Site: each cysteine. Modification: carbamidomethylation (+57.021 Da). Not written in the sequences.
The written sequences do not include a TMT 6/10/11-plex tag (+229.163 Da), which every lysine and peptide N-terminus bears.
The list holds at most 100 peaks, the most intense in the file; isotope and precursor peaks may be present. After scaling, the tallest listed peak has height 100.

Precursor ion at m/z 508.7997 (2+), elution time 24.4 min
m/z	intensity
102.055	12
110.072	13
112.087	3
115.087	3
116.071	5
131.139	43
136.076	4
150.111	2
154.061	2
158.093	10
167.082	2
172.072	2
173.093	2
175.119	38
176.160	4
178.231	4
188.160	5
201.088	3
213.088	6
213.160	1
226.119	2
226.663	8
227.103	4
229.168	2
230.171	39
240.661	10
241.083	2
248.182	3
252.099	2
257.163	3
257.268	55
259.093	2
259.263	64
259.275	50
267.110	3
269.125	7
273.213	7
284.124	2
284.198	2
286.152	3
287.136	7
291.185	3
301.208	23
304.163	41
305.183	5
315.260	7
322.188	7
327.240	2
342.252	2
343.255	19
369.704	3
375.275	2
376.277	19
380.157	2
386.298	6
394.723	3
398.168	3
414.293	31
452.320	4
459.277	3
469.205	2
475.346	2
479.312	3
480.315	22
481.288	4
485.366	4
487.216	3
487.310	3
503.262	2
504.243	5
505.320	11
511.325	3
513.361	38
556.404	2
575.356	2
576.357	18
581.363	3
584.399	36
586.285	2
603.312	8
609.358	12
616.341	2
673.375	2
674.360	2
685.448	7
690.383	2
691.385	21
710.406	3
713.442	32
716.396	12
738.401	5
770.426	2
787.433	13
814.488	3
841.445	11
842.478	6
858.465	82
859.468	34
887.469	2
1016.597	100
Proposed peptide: AIVAEER
Estimated probability: 99%
Next best: n/a
Modified residues: only the fixed ones | Precursor mass error: -1.6 ppm | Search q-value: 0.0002 | Protein match: Lon protease 1 (lon1, P37945) | Protein's organism: Bacillus subtilis | Observed mass: 1015.585 Da
Fragment assignments:
imm. E: 102.055
imm. R-NH3: 112.087
tag reporter: 131.139
y1-NH3+: 158.093
y1+: 175.119
tag ion: 230.171
a1+: 273.213
internal-IVA: 284.198
y2-H2O+: 286.152
y2-NH3+: 287.136
b1+: 301.208
y2+: 304.163
a2+: 386.298
b2+: 414.293
a3+: 485.366
y4-NH3+: 487.216
y4+: 504.243
b3+: 513.361
a4+: 556.404
b4+: 584.399
y5-NH3+: 586.285
y5+: 603.312
a5+: 685.448
b5+: 713.442
y6+: 716.396
a6+: 814.488
b6+: 842.478
prec+: 1016.597

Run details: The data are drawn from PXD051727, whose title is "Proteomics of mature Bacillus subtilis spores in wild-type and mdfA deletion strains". Species sampled: Bacillus subtilis PY79. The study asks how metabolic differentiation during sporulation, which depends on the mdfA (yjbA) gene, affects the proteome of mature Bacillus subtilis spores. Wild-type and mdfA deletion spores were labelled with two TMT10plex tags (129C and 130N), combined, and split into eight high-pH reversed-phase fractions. The sample: strain: PY79; material: mature spores; extract: high pH reversed-phase peptide fraction; fraction: 1. Proteins were cut into peptides with trypsin. Spectra were acquired on Orbitrap Fusion.